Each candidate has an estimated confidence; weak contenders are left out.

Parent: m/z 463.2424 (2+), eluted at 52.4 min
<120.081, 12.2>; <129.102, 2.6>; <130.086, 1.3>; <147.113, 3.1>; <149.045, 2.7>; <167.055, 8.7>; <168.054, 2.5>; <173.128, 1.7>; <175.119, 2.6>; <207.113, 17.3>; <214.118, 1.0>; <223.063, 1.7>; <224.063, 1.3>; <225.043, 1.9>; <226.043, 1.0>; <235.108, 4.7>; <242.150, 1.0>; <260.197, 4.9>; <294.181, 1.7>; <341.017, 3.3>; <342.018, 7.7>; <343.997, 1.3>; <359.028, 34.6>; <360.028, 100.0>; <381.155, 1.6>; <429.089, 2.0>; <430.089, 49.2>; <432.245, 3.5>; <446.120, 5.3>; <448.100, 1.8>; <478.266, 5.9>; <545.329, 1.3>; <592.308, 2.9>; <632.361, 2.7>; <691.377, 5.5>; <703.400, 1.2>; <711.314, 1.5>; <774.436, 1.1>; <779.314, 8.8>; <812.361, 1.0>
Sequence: SFVNPSFK
Certainty: very likely
Modified residues: none
Molecular formula: C44H64N10O12
Calculated monoisotopic mass: 924.4705 Da
Bonds covered: 5 of 7
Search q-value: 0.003
Protein match: Translation elongation factor EF-1 gamma (A0A0F7SRQ0)
Species: Phaffia rhodozyma
Observed mass: 924.470 Da
Specificity: one end was not made by the enzyme
Fragment annotation:
<120.081, 12.2> <imm F>; <129.102, 2.6> <y1-H2O>; <130.086, 1.3> <y1-NH3>; <147.113, 3.1> <y1>; <149.045, 2.7> <?>; <167.055, 8.7> <?>; <168.054, 2.5> <?>; <173.128, 1.7> <?>; <175.119, 2.6> <?>; <207.113, 17.3> <a2>; <214.118, 1.0> <?>; <223.063, 1.7> <?>; <224.063, 1.3> <?>; <225.043, 1.9> <?>; <226.043, 1.0> <?>; <235.108, 4.7> <b2>; <242.150, 1.0> <?>; <260.197, 4.9> <?>; <294.181, 1.7> <y2>; <341.017, 3.3> <?>; <342.018, 7.7> <?>; <343.997, 1.3> <?>; <359.028, 34.6> <?>; <360.028, 100.0> <?>; <381.155, 1.6> <?>; <429.089, 2.0> <?>; <430.089, 49.2> <?>; <432.245, 3.5> <?>; <446.120, 5.3> <?>; <448.100, 1.8> <?>; <478.266, 5.9> <y4>; <545.329, 1.3> <?>; <592.308, 2.9> <y5>; <632.361, 2.7> <?>; <691.377, 5.5> <y6>; <703.400, 1.2> <?>; <711.314, 1.5> <?>; <774.436, 1.1> <?>; <779.314, 8.8> <?>; <812.361, 1.0> <?>

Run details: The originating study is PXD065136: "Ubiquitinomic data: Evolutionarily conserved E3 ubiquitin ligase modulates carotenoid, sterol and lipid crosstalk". Derived from Phaffia rhodozyma. Sample details: strain: CBS 6938; genotype: wild type; material: cells; time: 12 h culture; extract: K-ε-GG ubiquitin remnant peptide enrichment. Peptides were produced with trypsin as the protease. For these measurements the instrument was Q Exactive HF-X and fragmentation was done by HCD.